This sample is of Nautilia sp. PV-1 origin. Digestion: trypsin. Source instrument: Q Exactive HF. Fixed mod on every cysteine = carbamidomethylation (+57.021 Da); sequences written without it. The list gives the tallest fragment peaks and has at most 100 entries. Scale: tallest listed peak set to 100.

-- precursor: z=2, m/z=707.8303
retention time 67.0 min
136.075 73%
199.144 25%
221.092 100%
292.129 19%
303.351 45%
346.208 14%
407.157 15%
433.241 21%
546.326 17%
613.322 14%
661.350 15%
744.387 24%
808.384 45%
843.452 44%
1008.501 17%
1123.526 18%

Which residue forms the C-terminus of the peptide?
Lysine, symbol K.

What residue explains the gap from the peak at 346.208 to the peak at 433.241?
Measured gap 87.033 versus residue mass 87.032: a match to serine (S).

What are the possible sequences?
- YGADTVM(+15.99)DLSAGAK, confident

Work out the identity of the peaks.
{"Y immonium": 136.075, "b_2": 221.092, "b_3": 292.129, "y_4": 346.208, "b_4": 407.157, "y_5": 433.241, "y_6": 546.326, "y_7": 661.350, "y_8-CH4SO": 744.387, "y_8": 808.384, "y_9-CH4SO": 843.452, "y_10": 1008.501, "y_11": 1123.526}

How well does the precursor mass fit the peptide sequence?
Against the calculated m/z of 707.8296, the error is +1.0 ppm.

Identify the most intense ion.
Peak at m/z 221.092, assigned b_2: the first 2 residues (YG), charge 1+.